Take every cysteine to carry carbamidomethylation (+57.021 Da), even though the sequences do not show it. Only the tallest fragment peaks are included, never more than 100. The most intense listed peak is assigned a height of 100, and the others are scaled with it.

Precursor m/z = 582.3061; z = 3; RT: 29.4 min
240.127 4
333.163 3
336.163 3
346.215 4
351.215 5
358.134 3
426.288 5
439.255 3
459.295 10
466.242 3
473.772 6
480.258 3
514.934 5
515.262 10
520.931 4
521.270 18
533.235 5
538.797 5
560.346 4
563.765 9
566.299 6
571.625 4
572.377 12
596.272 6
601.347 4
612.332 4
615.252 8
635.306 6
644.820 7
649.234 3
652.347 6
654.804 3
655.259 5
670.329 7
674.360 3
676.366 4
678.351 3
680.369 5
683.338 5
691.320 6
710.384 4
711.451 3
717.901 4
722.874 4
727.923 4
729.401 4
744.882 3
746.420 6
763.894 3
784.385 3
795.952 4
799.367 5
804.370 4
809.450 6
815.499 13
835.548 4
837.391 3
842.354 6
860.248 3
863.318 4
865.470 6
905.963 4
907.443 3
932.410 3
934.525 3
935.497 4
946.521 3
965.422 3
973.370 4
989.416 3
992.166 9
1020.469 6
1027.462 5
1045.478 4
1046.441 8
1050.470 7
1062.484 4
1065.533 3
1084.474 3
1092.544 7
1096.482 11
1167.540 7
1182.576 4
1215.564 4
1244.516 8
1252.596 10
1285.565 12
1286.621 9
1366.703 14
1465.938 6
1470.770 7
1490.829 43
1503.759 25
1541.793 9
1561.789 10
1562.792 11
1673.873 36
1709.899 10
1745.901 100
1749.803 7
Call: ALGHSGFEMDKLIAQK
ID confidence: very high, 99%
Modified residues: none; Theoretical neutral mass: 1743.8978 Da; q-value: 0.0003; Precursor neutral mass: 1743.896 Da; Order not fixed by the main ion series: G6-F7, D10-K11, A14-K16
Fragment assignments:
346.215  y3
459.295  y4
466.242  b5
473.772  y8^2
520.931  y14^3
572.377  y5
635.306  b12-NH3^2
670.329  b7
799.367  b8
815.499  y7
1286.621  b12
1366.703  y12
1503.759  y13
1673.873  y15

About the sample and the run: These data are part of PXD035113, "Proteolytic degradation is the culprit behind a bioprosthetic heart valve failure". The sample under study is from Homo sapiens. The digesting enzyme was trypsin. Which instrument? maXis.